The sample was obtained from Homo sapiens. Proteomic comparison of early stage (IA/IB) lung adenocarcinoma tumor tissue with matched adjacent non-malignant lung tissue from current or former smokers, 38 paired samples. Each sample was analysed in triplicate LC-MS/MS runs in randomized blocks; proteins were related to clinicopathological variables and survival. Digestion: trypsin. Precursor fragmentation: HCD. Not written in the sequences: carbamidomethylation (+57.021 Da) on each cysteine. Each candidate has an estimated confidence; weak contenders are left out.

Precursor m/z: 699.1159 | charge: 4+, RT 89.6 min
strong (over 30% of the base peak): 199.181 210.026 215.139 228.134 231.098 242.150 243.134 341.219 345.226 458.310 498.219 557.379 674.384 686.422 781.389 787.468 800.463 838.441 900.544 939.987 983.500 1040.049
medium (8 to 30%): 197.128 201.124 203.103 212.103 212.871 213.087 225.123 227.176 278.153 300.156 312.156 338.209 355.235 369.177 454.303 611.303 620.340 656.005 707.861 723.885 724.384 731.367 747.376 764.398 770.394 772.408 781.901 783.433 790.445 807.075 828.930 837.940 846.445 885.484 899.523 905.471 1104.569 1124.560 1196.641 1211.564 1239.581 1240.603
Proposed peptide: ELLQTELSGFLDAQKDVDAVDKVMK with an M+1 precursor
Estimated probability: 90%
Modifications: none
Calculated monoisotopic mass: 2791.4314 Da
Explained intensity: 31%
Species: Homo sapiens
Order not fixed by the main ion series: E1-L2, L3-Q4, G9-F10, A13-V17, A19-V20, D21-V23, M24-K25
Assignments: [(278.153, "y2+"), (620.340, "y5+"), (790.445, "y7+"), (905.471, "y8+"), (723.885, "y13++"), (781.389, "y14++"), (837.940, "y15++"), (939.987, "y17++"), (983.500, "y18++"), (656.005, "y18+++"), (1040.049, "y19++"), (1104.569, "y20++"), (770.394, "y21+++"), (243.134, "b2+"), (225.123, "b2-H2O+"), (338.209, "b3-H2O+"), (828.930, "b15-NH3++"), (215.139, "a2+"), (300.156, "int LDA"), (355.235, "int LLQ"), (724.384, "y13++ M+1"), (838.441, "y15++ M+1")]